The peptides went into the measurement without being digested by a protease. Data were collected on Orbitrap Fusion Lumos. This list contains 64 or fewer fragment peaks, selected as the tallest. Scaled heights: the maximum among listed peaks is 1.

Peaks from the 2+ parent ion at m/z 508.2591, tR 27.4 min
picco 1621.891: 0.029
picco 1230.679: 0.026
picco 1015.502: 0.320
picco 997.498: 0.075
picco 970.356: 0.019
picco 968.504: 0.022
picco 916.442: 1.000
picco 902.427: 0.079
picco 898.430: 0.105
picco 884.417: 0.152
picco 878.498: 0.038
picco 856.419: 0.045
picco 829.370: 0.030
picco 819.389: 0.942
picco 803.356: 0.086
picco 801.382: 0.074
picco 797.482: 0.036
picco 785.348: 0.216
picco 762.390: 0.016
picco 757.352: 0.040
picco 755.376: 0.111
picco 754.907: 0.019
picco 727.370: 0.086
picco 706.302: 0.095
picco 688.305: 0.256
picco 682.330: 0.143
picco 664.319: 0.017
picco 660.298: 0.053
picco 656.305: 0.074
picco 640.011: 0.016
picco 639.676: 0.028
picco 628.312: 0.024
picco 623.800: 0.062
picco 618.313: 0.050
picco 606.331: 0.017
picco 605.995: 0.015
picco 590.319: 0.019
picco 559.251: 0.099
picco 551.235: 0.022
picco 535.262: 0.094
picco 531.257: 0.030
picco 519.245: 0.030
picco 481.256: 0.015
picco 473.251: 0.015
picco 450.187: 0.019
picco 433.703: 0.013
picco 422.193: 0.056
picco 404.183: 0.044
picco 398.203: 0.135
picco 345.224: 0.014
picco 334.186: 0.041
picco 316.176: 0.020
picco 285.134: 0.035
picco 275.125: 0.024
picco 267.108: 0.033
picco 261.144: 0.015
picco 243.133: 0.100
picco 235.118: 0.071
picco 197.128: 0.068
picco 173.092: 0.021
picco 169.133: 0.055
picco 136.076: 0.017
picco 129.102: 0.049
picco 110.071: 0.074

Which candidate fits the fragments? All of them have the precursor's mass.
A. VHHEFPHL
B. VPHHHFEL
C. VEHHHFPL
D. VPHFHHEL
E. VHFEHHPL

Candidate D. Tally of matched b and y ions: 2 for A, 8 for B, 2 for C, 12 for D and 2 for E.

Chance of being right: 99%
Labelled peaks: 261.144 [y2], 398.203 [y3], 535.262 [y4], 682.330 [y5], 819.389 [y6], 916.442 [y7], 197.128 [b2], 334.186 [b3], 481.256 [b4], 618.313 [b5], 755.376 [b6], 884.417 [b7], 243.133 [y2-H2O], 664.319 [y5-H2O], 801.382 [y6-H2O], 898.430 [y7-H2O], 316.176 [b3-H2O], 433.703 [b7-H2O^2], 169.133 [a2], 590.319 [a5], 856.419 [a7], 235.118 [int(PH)], 267.108 [int(HE)], 275.125 [int(HH)], 285.134 [int(HF)], 422.193 [int(HFH)], 519.245 [int(PHFH)], 551.235 [int(FHHE)], 559.251 [int(HFHH)], 656.305 [int(PHFHH)], 785.348 [int(PHFHHE)], 110.071 [immonium H]